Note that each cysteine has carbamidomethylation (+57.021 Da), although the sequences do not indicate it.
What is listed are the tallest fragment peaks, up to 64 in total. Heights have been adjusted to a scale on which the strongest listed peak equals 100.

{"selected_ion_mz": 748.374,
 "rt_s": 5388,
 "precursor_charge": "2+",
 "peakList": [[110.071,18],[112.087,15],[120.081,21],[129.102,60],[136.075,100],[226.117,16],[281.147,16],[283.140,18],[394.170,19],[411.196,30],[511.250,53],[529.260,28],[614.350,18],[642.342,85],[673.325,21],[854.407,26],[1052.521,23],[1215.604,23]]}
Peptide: ADDKVLPGQQYVY (confidence 85%)
Mods: none
Theoretical neutral mass: 1494.7355 Da
Matched intensity: 75%
Bonds covered: 4 of 12
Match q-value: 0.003
Measured neutral mass: 1494.733 Da
Specificity: one end was not made by the enzyme
Labelled peaks: 281.147 (y2), 854.407 (y7), 529.260 (b5), 642.342 (b6), 1052.521 (b10), 1215.604 (b11), 511.250 (b5-H2O), 614.350 (a6), 283.140 (PGQ internal), 411.196 (PGQQ internal), 673.325 (PGQQYV internal), 136.075 (imm. Y)

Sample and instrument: Digested with trypsin. Instrument = Q Exactive Plus.